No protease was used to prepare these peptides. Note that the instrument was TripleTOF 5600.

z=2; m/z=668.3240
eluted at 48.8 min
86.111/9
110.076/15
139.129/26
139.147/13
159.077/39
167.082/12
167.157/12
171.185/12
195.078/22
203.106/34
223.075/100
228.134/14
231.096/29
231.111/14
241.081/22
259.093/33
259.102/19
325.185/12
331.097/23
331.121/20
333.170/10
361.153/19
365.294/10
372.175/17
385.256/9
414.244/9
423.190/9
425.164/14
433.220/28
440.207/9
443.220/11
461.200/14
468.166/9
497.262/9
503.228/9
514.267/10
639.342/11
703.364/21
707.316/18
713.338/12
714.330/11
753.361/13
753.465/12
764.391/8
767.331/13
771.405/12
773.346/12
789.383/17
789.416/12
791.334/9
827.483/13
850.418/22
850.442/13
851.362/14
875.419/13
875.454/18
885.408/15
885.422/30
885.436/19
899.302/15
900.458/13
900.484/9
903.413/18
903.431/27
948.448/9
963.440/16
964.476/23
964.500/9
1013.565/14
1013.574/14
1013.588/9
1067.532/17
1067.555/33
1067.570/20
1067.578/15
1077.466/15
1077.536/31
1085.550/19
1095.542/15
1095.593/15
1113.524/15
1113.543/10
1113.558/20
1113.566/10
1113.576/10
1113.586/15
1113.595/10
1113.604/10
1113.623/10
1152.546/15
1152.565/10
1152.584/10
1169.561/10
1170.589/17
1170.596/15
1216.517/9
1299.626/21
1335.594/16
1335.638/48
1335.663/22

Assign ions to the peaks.
223.075 y2 | 433.220 y4 | 703.364 y6 | 850.418 y7 | 964.476 y8 | 1077.536 y9 | 259.093 b2 | 372.175 b3 | 789.383 b6 | 903.431 b7 | 1113.566 b9 | 1170.589 b10 | 159.077 y2-CH4SO | 241.081 b2-H2O | 885.422 b7-H2O | 443.220 b7-H2O^2 | 1095.542 b9-H2O | 1152.584 b10-H2O | 231.096 a2 | 1335.638 precursor | 325.185 NPL internal

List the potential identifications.
EELNFRNPLGM(ox)
Match confidence: near certain